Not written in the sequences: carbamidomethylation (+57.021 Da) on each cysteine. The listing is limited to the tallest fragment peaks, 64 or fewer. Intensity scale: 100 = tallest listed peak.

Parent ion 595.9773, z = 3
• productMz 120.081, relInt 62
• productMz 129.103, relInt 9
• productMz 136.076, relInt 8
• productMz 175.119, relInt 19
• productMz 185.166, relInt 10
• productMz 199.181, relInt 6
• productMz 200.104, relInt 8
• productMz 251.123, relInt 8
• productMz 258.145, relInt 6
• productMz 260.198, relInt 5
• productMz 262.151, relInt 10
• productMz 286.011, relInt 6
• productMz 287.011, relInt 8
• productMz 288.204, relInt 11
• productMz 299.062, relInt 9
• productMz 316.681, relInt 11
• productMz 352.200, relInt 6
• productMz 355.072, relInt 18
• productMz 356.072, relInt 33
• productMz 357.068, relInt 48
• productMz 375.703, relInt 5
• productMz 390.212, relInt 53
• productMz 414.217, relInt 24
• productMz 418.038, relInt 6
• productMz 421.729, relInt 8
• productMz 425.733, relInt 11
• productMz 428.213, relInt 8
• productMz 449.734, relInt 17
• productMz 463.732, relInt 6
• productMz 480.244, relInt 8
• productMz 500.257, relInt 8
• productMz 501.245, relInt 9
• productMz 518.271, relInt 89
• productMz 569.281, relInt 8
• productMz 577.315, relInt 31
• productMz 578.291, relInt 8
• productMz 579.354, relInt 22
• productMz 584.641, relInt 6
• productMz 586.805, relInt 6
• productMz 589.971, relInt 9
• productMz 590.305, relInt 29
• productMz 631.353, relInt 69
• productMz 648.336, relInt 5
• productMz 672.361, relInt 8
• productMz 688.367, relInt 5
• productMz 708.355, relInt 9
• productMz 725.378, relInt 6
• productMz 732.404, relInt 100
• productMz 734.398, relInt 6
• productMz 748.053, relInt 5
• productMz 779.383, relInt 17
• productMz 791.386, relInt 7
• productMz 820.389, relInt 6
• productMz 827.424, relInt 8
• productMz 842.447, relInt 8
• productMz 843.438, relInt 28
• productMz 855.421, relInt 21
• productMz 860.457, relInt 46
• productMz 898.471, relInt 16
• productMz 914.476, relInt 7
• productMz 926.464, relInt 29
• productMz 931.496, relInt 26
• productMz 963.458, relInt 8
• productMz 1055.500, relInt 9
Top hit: RKYEMFAQTLQQSR (99%)
Modified residues: none
Elemental formula: C77H124N24O23S
Precursor error: +6.1 ppm
Intensity explained: 65%
Bonds covered: 10 of 13
Taxon: Homo sapiens
Observed mass: 1784.910 Da
Residues whose order the peaks leave open: R1-E4
Ion assignments: [(732.404, "y6"), (518.271, "y4"), (631.353, "y5"), (120.081, "immonium F"), (390.212, "y3"), (860.457, "y7"), (577.315, "b4"), (590.305, "parent-NH3+++"), (926.464, "b7"), (843.438, "y7-NH3"), (931.496, "y8"), (855.421, "b6"), (175.119, "y1"), (262.151, "y2"), (589.971, "parent-H2O+++"), (501.245, "y4-NH3"), (708.355, "b5"), (200.104, "AQ internal"), (428.213, "b6++"), (842.447, "y7-H2O"), (578.291, "b9++"), (421.729, "y7-H2O++"), (251.123, "y4-NH3++"), (136.076, "immonium Y"), (827.424, "a6"), (569.281, "b9-H2O++"), (500.257, "y4-H2O"), (914.476, "y8-NH3"), (463.732, "b7++")]

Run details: Taxon: Homo sapiens. These are HCD spectra.